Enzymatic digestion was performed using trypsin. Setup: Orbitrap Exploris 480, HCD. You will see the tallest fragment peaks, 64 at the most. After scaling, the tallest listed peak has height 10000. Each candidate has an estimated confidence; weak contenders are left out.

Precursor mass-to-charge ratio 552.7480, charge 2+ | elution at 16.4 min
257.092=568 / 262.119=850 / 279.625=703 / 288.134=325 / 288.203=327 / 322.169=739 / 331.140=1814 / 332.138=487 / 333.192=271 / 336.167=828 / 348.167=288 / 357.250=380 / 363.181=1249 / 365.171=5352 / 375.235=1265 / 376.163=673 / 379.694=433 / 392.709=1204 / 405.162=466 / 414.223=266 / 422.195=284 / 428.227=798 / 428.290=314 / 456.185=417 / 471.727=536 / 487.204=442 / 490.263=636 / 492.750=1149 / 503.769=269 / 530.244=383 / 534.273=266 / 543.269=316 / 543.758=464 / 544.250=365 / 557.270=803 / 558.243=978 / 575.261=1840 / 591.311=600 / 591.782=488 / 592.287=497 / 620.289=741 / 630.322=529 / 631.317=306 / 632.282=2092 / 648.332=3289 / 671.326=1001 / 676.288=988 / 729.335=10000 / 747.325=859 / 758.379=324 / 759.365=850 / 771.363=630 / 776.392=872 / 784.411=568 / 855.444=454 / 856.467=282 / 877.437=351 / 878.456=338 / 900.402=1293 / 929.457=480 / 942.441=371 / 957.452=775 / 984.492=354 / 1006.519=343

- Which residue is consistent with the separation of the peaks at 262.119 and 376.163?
  Observed difference: 114.044. Matching residue: asparagine (N). Residue mass: 114.043.

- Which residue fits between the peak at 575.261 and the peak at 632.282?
  Measured gap 57.021 versus residue mass 57.021: a match to glycine (G).

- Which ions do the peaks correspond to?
  y_3 +MGR 363.181, y_5 +PD 575.261, y_5++ 288.134, y_6 +G 632.282, y_7 +P 729.335, y_7++ 365.171, y_8++ +N 422.195, y_9 +G 900.402, b_3 +GFG 262.119, b_4 +N 376.163, b_5-NH3 456.185, a_4 348.167

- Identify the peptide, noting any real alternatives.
  #1 GFGNPGPDMGR - high, 99%

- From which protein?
  Peptidase, U32 family (MXAN_5839, Q1D047), residues 414 to 424.